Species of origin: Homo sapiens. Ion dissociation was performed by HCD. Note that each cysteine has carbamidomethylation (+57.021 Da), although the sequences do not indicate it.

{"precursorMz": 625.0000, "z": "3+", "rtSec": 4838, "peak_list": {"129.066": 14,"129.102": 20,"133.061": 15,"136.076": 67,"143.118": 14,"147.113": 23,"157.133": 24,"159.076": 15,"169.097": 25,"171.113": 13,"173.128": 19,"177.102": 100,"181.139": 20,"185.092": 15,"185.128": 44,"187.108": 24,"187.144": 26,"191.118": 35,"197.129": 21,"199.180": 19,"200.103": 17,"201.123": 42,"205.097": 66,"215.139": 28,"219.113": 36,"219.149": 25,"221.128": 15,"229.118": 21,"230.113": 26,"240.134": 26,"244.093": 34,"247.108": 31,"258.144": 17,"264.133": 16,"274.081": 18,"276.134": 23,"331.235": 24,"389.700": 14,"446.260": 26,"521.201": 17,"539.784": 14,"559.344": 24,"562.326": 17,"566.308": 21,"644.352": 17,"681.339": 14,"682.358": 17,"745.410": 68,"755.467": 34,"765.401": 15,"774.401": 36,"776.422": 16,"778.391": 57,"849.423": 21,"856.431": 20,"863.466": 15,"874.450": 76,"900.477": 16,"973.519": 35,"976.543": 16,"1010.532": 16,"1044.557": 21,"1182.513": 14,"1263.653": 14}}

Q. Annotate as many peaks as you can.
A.
y1-18 129.102
y1 147.113
b2-18 169.097
b2 187.108
y2-17 201.123
b3-18 240.134
b3 258.144
y3 331.235
y4 446.260
y5 559.344
y7 745.410
y8 874.450
b9 900.477
y9 973.519
y10 1044.557

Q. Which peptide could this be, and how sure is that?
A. VSALTQTQAVEGEIDLAK, confident, 99%

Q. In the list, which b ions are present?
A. b2, b3 and b9.